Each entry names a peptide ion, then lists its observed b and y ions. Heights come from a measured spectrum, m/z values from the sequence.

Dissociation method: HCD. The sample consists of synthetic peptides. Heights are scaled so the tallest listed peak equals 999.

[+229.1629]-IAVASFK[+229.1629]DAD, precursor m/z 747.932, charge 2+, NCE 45
MZ=343.254 intensity=799 ann=b(1)
MZ=414.291 intensity=999 ann=b(2)
MZ=513.360 intensity=370 ann=b(3)
MZ=584.397 intensity=200 ann=b(4)
MZ=645.895 intensity=30 ann=b(8)++
MZ=671.429 intensity=120 ann=b(5)
MZ=677.367 intensity=80 ann=y(4)
MZ=818.497 intensity=20 ann=b(6)
MZ=824.435 intensity=50 ann=y(5)
MZ=911.467 intensity=50 ann=y(6)
MZ=982.504 intensity=40 ann=y(7)
MZ=1081.573 intensity=10 ann=y(8)
MZ=1152.610 intensity=20 ann=y(9)

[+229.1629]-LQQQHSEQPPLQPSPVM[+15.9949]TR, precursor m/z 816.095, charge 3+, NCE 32
MZ=175.119 intensity=30 ann=y(1)
MZ=276.167 intensity=20 ann=y(2)
MZ=310.165 intensity=30 ann=y(5)++
MZ=343.254 intensity=40 ann=b(1)
MZ=402.208 intensity=30 ann=y(7)++
MZ=423.202 intensity=10 ann=y(3)
MZ=432.748 intensity=230 ann=b(5)++
MZ=471.313 intensity=60 ann=b(2)
MZ=476.264 intensity=310 ann=b(6)++
MZ=540.785 intensity=410 ann=b(7)++
MZ=571.305 intensity=30 ann=y(10)++
MZ=599.371 intensity=110 ann=b(3)
MZ=604.815 intensity=999 ann=b(8)++
MZ=619.323 intensity=60 ann=y(5)
MZ=619.832 intensity=849 ann=y(11)++
MZ=653.341 intensity=240 ann=b(9)++
MZ=701.867 intensity=30 ann=b(10)++
MZ=706.355 intensity=30 ann=y(6)
MZ=727.430 intensity=300 ann=b(4)
MZ=758.409 intensity=90 ann=b(11)++
MZ=803.408 intensity=559 ann=y(7)
MZ=822.439 intensity=80 ann=b(12)++
MZ=864.489 intensity=150 ann=b(5)
MZ=931.467 intensity=90 ann=y(8)
MZ=951.521 intensity=50 ann=b(6)
MZ=1044.551 intensity=40 ann=y(9)
MZ=1080.564 intensity=140 ann=b(7)
MZ=1141.603 intensity=150 ann=y(10)
MZ=1208.622 intensity=410 ann=b(8)
MZ=1238.656 intensity=220 ann=y(11)
MZ=1366.715 intensity=20 ann=y(12)
MZ=1495.757 intensity=10 ann=y(13)
MZ=1582.789 intensity=10 ann=y(14)

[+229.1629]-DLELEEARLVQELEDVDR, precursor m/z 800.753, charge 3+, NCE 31
MZ=175.119 intensity=662 ann=y(1)
MZ=290.146 intensity=22 ann=y(2)
MZ=345.197 intensity=130 ann=b(1)
MZ=389.214 intensity=652 ann=y(3)
MZ=458.281 intensity=65 ann=b(2)
MZ=504.241 intensity=119 ann=y(4)
MZ=587.324 intensity=174 ann=b(3)
MZ=593.319 intensity=163 ann=b(8)++
MZ=633.284 intensity=22 ann=y(5)
MZ=649.861 intensity=33 ann=b(9)++
MZ=686.365 intensity=22 ann=y(11)++
MZ=699.396 intensity=98 ann=b(10)++
MZ=700.408 intensity=119 ann=b(4)
MZ=721.884 intensity=803 ann=y(12)++
MZ=746.368 intensity=119 ann=y(6)
MZ=763.425 intensity=119 ann=b(11)++
MZ=786.405 intensity=282 ann=y(13)++
MZ=827.946 intensity=239 ann=b(12)++
MZ=829.450 intensity=250 ann=b(5)
MZ=875.411 intensity=65 ann=y(7)
MZ=884.488 intensity=98 ann=b(13)++
MZ=907.468 intensity=152 ann=y(15)++
MZ=949.009 intensity=206 ann=b(14)++
MZ=958.493 intensity=467 ann=b(6)
MZ=971.989 intensity=43 ann=y(16)++
MZ=1003.469 intensity=109 ann=y(8)
MZ=1006.523 intensity=999 ann=b(15)++
MZ=1028.531 intensity=130 ann=y(17)++
MZ=1029.530 intensity=119 ann=b(7)
MZ=1056.057 intensity=87 ann=b(16)++
MZ=1102.537 intensity=76 ann=y(9)
MZ=1113.571 intensity=662 ann=b(17)++
MZ=1215.622 intensity=87 ann=y(10)

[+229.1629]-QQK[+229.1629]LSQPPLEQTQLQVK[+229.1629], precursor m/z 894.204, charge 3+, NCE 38
MZ=358.229 intensity=100 ann=b(1)
MZ=376.276 intensity=519 ann=y(1)
MZ=422.276 intensity=120 ann=b(3)++
MZ=422.776 intensity=30 ann=y(5)++
MZ=475.344 intensity=340 ann=y(2)
MZ=478.818 intensity=140 ann=b(4)++
MZ=486.287 intensity=50 ann=b(2)
MZ=522.334 intensity=340 ann=b(5)++
MZ=586.364 intensity=999 ann=b(6)++
MZ=603.403 intensity=290 ann=y(3)
MZ=634.890 intensity=150 ann=b(7)++
MZ=683.416 intensity=30 ann=b(8)++
MZ=706.919 intensity=10 ann=y(10)++
MZ=716.487 intensity=210 ann=y(4)
MZ=739.958 intensity=90 ann=b(9)++
MZ=755.446 intensity=190 ann=y(11)++
MZ=804.480 intensity=120 ann=b(10)++
MZ=843.545 intensity=80 ann=b(3)
MZ=844.545 intensity=110 ann=y(5)
MZ=868.509 intensity=60 ann=b(11)++
MZ=919.033 intensity=30 ann=b(12)++
MZ=919.533 intensity=20 ann=y(14)++
MZ=945.593 intensity=100 ann=y(6)
MZ=956.629 intensity=70 ann=b(4)
MZ=983.062 intensity=20 ann=b(13)++
MZ=1039.604 intensity=10 ann=b(14)++
MZ=1043.661 intensity=90 ann=b(5)
MZ=1073.652 intensity=50 ann=y(7)
MZ=1171.720 intensity=200 ann=b(6)
MZ=1202.694 intensity=40 ann=y(8)
MZ=1315.778 intensity=20 ann=y(9)
MZ=1412.831 intensity=30 ann=y(10)
MZ=1509.884 intensity=40 ann=y(11)

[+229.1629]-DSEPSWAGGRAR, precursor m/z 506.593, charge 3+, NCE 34
MZ=175.119 intensity=200 ann=y(1)
MZ=230.143 intensity=10 ann=y(4)++
MZ=246.156 intensity=60 ann=y(2)
MZ=258.654 intensity=60 ann=y(5)++
MZ=294.172 intensity=90 ann=y(6)++
MZ=345.197 intensity=140 ann=b(1)
MZ=387.212 intensity=120 ann=y(7)++
MZ=430.728 intensity=30 ann=y(8)++
MZ=432.229 intensity=220 ann=b(2)
MZ=459.279 intensity=30 ann=y(4)
MZ=479.254 intensity=559 ann=y(9)++
MZ=516.300 intensity=250 ann=y(5)
MZ=543.776 intensity=20 ann=y(10)++
MZ=561.272 intensity=999 ann=b(3)
MZ=587.337 intensity=240 ann=y(6)
MZ=636.812 intensity=60 ann=b(10)++
MZ=658.325 intensity=110 ann=b(4)
MZ=672.331 intensity=40 ann=b(11)++
MZ=745.357 intensity=509 ann=b(5)
MZ=773.417 intensity=80 ann=y(7)
MZ=860.449 intensity=60 ann=y(8)
MZ=931.436 intensity=30 ann=b(6)
MZ=957.501 intensity=70 ann=y(9)
MZ=1002.473 intensity=10 ann=b(7)

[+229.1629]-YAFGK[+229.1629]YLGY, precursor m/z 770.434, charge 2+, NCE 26
MZ=393.234 intensity=250 ann=b(1)
MZ=464.271 intensity=210 ann=b(2)
MZ=465.268 intensity=10 ann=y(6)++
MZ=513.313 intensity=190 ann=b(5)++
MZ=594.845 intensity=420 ann=b(6)++
MZ=611.339 intensity=120 ann=b(3)
MZ=651.387 intensity=999 ann=b(7)++
MZ=668.361 intensity=30 ann=b(4)
MZ=679.897 intensity=440 ann=b(8)++
MZ=872.508 intensity=30 ann=y(5)
MZ=929.529 intensity=110 ann=y(6)
MZ=1076.598 intensity=130 ann=y(7)
MZ=1147.635 intensity=220 ann=y(8)

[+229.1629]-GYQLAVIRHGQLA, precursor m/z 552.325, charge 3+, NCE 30
MZ=203.139 intensity=172 ann=y(2)
MZ=331.198 intensity=21 ann=y(3)
MZ=341.193 intensity=21 ann=y(6)++
MZ=397.735 intensity=43 ann=y(7)++
MZ=447.269 intensity=97 ann=y(8)++
MZ=450.255 intensity=86 ann=b(2)
MZ=482.788 intensity=75 ann=y(9)++
MZ=525.278 intensity=97 ann=y(5)
MZ=565.848 intensity=258 ann=b(8)++
MZ=578.314 intensity=698 ann=b(3)
MZ=634.377 intensity=193 ann=b(9)++
MZ=662.888 intensity=258 ann=b(10)++
MZ=681.379 intensity=140 ann=y(6)
MZ=691.398 intensity=429 ann=b(4)
MZ=726.917 intensity=999 ann=b(11)++
MZ=762.435 intensity=333 ann=b(5)
MZ=783.459 intensity=21 ann=b(12)++
MZ=794.463 intensity=290 ann=y(7)
MZ=861.503 intensity=75 ann=b(6)
MZ=893.532 intensity=301 ann=y(8)
MZ=964.569 intensity=193 ann=y(9)
MZ=1077.653 intensity=32 ann=y(10)

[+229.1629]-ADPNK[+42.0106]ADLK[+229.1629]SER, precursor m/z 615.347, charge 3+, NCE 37
MZ=175.119 intensity=290 ann=y(1)
MZ=301.207 intensity=110 ann=b(1)
MZ=304.162 intensity=30 ann=y(2)
MZ=391.194 intensity=50 ann=y(3)
MZ=399.221 intensity=100 ann=b(5)++
MZ=416.234 intensity=999 ann=b(2)
MZ=431.271 intensity=529 ann=y(5)++
MZ=488.785 intensity=30 ann=y(6)++
MZ=513.287 intensity=30 ann=b(3)
MZ=627.330 intensity=80 ann=b(4)
MZ=666.378 intensity=30 ann=y(9)++
MZ=714.904 intensity=679 ann=y(10)++
MZ=727.424 intensity=30 ann=b(9)++
MZ=748.451 intensity=20 ann=y(4)
MZ=797.435 intensity=40 ann=b(5)
MZ=835.462 intensity=80 ann=b(11)++
MZ=861.536 intensity=40 ann=y(5)
MZ=868.473 intensity=40 ann=b(6)
MZ=976.562 intensity=40 ann=y(6)
MZ=983.500 intensity=110 ann=b(7)
MZ=1047.600 intensity=30 ann=y(7)

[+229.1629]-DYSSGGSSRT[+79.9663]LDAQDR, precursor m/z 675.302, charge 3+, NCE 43
MZ=175.119 intensity=999 ann=y(1)
MZ=290.146 intensity=60 ann=y(2)
MZ=345.197 intensity=420 ann=b(1)
MZ=418.204 intensity=40 ann=y(3)
MZ=489.242 intensity=949 ann=y(4)
MZ=508.260 intensity=210 ann=b(2)
MZ=563.770 intensity=70 ann=b(9)++
MZ=595.292 intensity=180 ann=b(3)
MZ=604.269 intensity=200 ann=y(5)
MZ=682.325 intensity=100 ann=b(4)
MZ=717.353 intensity=210 ann=y(6)
MZ=739.346 intensity=130 ann=b(5)
MZ=796.367 intensity=210 ann=b(6)
MZ=883.399 intensity=100 ann=b(7)
MZ=970.432 intensity=50 ann=b(8)

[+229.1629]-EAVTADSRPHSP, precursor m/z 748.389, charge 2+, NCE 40
MZ=340.162 intensity=90 ann=y(3)
MZ=359.213 intensity=559 ann=b(1)
MZ=430.250 intensity=529 ann=b(2)
MZ=437.214 intensity=140 ann=y(4)
MZ=529.318 intensity=370 ann=b(3)
MZ=530.285 intensity=120 ann=b(8)++
MZ=630.366 intensity=160 ann=b(4)
MZ=680.347 intensity=999 ann=y(6)
MZ=690.857 intensity=150 ann=b(11)++
MZ=701.403 intensity=140 ann=b(5)
MZ=816.430 intensity=719 ann=b(6)
MZ=967.459 intensity=130 ann=y(9)
MZ=1066.528 intensity=80 ann=y(10)
MZ=1137.565 intensity=180 ann=y(11)

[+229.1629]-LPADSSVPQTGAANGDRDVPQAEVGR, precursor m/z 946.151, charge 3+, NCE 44
MZ=175.119 intensity=450 ann=y(1)
MZ=232.140 intensity=180 ann=y(2)
MZ=266.148 intensity=30 ann=y(5)++
MZ=331.209 intensity=420 ann=y(3)
MZ=343.254 intensity=999 ann=b(1)
MZ=428.238 intensity=20 ann=y(8)++
MZ=440.307 intensity=40 ann=b(2)
MZ=460.251 intensity=90 ann=y(4)
MZ=511.344 intensity=110 ann=b(3)
MZ=531.289 intensity=140 ann=y(5)
MZ=563.802 intensity=110 ann=y(10)++
MZ=626.371 intensity=400 ann=b(4)
MZ=659.347 intensity=40 ann=y(6)
MZ=713.403 intensity=200 ann=b(5)
MZ=756.400 intensity=619 ann=y(7)
MZ=800.435 intensity=330 ann=b(6)
MZ=855.468 intensity=659 ann=y(8)
MZ=899.504 intensity=110 ann=b(7)
MZ=969.475 intensity=140 ann=y(19)++
MZ=970.495 intensity=250 ann=y(9)
MZ=1106.041 intensity=50 ann=y(22)++
MZ=1126.596 intensity=30 ann=y(10)
MZ=1247.599 intensity=40 ann=y(25)++

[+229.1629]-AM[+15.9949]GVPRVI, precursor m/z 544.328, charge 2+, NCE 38
MZ=132.102 intensity=174 ann=y(1)
MZ=231.170 intensity=282 ann=y(2)
MZ=301.207 intensity=630 ann=b(1)
MZ=387.271 intensity=22 ann=y(3)
MZ=429.247 intensity=847 ann=b(6)++
MZ=448.243 intensity=87 ann=b(2)
MZ=478.781 intensity=130 ann=b(7)++
MZ=484.324 intensity=521 ann=y(4)
MZ=505.264 intensity=239 ann=b(3)
MZ=583.393 intensity=130 ann=y(5)
MZ=604.333 intensity=999 ann=b(4)
MZ=640.414 intensity=760 ann=y(6)
MZ=787.449 intensity=87 ann=y(7)